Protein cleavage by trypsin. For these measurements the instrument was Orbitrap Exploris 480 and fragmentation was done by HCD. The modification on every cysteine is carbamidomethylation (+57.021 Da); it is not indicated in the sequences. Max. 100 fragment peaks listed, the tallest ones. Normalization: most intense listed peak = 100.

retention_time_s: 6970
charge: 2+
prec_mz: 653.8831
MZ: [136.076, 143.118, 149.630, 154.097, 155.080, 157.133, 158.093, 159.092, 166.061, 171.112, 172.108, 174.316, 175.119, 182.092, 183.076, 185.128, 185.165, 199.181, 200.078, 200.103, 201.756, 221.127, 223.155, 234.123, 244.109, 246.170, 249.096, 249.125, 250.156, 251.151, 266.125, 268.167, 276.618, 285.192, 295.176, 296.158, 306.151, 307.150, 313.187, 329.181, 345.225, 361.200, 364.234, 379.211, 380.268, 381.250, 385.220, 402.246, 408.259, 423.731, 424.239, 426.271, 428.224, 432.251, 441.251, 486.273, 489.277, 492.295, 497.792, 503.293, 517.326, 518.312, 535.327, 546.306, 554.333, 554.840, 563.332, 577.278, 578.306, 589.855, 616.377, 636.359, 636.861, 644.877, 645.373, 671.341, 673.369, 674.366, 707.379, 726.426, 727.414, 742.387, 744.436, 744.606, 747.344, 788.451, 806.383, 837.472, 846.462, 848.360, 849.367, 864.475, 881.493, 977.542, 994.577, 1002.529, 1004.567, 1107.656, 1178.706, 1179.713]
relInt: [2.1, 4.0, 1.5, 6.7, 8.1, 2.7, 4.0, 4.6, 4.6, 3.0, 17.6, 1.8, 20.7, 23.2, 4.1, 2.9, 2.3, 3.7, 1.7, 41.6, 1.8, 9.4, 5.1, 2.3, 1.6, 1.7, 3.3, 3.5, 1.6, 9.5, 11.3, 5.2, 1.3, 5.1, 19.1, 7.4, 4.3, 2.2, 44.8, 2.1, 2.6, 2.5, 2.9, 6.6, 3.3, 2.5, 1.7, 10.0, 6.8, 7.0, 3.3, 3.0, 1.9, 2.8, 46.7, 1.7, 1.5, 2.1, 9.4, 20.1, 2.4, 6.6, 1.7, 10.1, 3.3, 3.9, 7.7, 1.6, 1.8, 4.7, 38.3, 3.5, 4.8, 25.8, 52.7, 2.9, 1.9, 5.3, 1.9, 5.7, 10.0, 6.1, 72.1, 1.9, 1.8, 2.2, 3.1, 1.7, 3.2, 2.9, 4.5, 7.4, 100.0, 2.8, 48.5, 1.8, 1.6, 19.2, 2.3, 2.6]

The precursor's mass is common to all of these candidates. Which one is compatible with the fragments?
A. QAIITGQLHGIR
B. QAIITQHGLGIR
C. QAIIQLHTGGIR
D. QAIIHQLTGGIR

QAIIHQLTGGIR, choice D. Counting the matched b and y ions gives 13 for A, 13 for B, 15 for C and 18 for D.

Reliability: confident
Peaks accounted for: {"int. GI-CO": 143.118, "int. AI-CO": 157.133, "y1-NH3": 158.093, "int. GI": 171.112, "a2": 172.108, "y1": 175.119, "b2-H2O": 182.092, "b2-NH3": 183.076, "int. AI": 185.128, "b2": 200.103, "int. IH-CO": 223.155, "int. IH": 251.151, "int. HQ": 266.125, "a3": 285.192, "b3-H2O": 295.176, "b3-NH3": 296.158, "b3": 313.187, "int. LTGG": 329.181, "y3": 345.225, "int. IIH": 364.234, "int. IHQ": 379.211, "y4-NH3": 385.220, "y4": 402.246, "b4-H2O": 408.259, "b4": 426.271, "y8++": 441.251, "y9-NH3++": 489.277, "int. IIHQ": 492.295, "y9++": 497.792, "y5": 503.293, "b5-NH3": 546.306, "y10++": 554.333, "y10++ 13C": 554.840, "b5": 563.332, "y11++": 589.855, "y6": 616.377, "p-H2O++": 644.877, "p-NH3++": 645.373, "b6-NH3": 674.366, "y7-H2O": 726.426, "y7-NH3": 727.414, "y7": 744.436, "y8-NH3": 864.475, "y8": 881.493, "y9": 994.577, "b10-NH3": 1002.529, "y10": 1107.656, "y11": 1178.706, "y11 13C": 1179.713}